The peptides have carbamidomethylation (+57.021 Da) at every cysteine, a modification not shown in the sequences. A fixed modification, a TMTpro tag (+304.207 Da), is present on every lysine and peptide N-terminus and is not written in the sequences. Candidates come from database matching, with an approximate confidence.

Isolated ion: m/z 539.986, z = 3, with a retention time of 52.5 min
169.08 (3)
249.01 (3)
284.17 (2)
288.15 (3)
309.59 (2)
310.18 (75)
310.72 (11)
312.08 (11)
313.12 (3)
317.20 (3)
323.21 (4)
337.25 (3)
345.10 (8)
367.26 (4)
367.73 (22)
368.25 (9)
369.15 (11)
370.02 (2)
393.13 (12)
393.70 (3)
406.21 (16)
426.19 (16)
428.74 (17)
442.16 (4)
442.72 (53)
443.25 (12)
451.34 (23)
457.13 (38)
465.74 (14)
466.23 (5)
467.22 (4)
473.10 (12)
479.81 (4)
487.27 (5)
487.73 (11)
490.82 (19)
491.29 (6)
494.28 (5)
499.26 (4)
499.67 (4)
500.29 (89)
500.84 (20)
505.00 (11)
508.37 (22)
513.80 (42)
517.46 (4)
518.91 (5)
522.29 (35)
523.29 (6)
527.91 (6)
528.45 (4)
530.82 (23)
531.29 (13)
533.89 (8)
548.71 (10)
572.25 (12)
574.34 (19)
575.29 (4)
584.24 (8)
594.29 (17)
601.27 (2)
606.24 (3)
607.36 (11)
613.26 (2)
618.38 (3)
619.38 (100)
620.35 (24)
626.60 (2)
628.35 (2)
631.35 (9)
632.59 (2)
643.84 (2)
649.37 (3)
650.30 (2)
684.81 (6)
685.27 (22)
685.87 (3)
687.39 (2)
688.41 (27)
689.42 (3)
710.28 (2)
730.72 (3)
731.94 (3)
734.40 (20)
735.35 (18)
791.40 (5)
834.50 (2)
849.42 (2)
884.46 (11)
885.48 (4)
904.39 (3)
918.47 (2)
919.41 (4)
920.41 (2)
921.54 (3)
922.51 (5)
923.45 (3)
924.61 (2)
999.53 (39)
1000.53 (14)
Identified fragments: 451.34 y1+ +K; 522.29 y2+ +A; 619.38 y3+ +P; 310.18 y3++; 734.40 y4+ +D; 367.73 y4++; 465.74 y6++ +PV; 494.28 y7++ +G; 406.21 b1+ +T; 574.34 b3+ +PA; 631.35 b4+ +G; 688.41 b5+ +G; 393.13 b6++ +P; 884.46 b7+ +V; 442.72 b7++; 999.53 b8+ +D; 500.29 b8++; 548.71 b9++ +P; 513.80 y8-H2O++; 523.29 y2+ M+1; 620.35 y3+ M+1; 689.42 b5+ M+1; 885.48 b7+ M+1; 1000.53 b8+ M+1
Leading candidate: TPAGGPVDPAK - 99%
PTMs: only the fixed ones | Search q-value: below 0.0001 | Protein: 2',3'-cyclic-nucleotide 2'-phosphodiesterase (KY5_1974, A0A291Q5V7) | Location: 477-487 | Taxon: Streptomyces formicae | Observed mass: 1616.936 Da | Order taken from the database: P2-A3

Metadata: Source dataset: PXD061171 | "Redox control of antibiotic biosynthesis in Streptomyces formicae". The sample was sourced from Streptomyces formicae. Sample conditions: material: whole-cell biomass; medium: SFM agar; time: 5 days growth. The enzyme used for digestion was trypsin. The peptide ions were fragmented by CID; the mass spectrometer was Orbitrap Eclipse. Expect fragment mass errors of up to 0.5 m/z.